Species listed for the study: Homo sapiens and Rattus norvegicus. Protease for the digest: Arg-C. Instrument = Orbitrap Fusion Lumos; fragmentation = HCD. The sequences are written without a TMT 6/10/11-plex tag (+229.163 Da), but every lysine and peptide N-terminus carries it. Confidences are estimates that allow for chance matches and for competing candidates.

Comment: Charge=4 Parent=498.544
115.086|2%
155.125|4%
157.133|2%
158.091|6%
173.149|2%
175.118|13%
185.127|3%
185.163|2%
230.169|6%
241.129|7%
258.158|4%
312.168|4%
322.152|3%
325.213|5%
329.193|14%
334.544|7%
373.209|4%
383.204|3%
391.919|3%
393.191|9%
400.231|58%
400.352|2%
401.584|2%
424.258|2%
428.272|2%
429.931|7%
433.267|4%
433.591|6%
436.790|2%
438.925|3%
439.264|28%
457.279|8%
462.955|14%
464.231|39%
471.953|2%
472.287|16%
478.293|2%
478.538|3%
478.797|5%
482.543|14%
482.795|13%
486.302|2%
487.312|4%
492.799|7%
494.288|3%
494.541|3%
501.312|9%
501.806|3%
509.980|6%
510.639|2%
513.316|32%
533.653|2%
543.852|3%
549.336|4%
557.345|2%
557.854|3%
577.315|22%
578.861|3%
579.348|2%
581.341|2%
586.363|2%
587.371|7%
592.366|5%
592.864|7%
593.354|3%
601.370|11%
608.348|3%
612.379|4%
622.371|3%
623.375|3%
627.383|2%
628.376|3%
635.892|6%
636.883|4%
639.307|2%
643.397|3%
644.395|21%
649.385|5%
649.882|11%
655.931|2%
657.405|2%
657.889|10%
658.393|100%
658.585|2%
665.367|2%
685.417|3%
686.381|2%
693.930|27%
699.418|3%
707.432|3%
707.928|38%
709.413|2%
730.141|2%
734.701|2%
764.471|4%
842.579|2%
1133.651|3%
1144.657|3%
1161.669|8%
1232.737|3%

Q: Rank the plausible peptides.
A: KREELSNVLAAM(ox)R
Reliability: high

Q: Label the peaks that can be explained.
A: y1 +R = 175.118, y2 +M(ox) = 322.152, y3 +A = 393.191, y4 +A = 464.231, y5 +L = 577.315, b3^2 +KRE = 436.790, b4^2 +E = 501.312, b4^3 = 334.544, b5^2 +L = 557.854, b6^2 +S = 601.370, b7^2 +N = 658.393, b7^3 = 439.264, b8^2 +V = 707.928, b8^3 = 472.287, b9^2 +L = 764.471, b9^3 = 509.980, b11^3 +AA = 557.345, y1-NH3 = 158.091, y2-CH4SO = 258.158, y3-CH4SO = 329.193, y4-CH4SO = 400.231, y5-CH4SO = 513.316, b3-NH3^2 = 428.272, b4-NH3^2 = 492.799, b5-NH3^2 = 549.336, b6-H2O^2 = 592.366, b6-NH3^2 = 592.864, b7-H2O^2 = 649.385, b7-NH3^2 = 649.882, b8-NH3^2 = 699.418, parent-CH4SO^4 = 482.543, parent-NH3^4 = 494.288, internal LA-CO = 157.133, internal LA = 185.127, tag ion = 230.169, parent-CH4SO^4 isotope = 482.795, parent-NH3^4 isotope = 494.541

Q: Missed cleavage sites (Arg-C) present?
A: 1 altogether: after R2.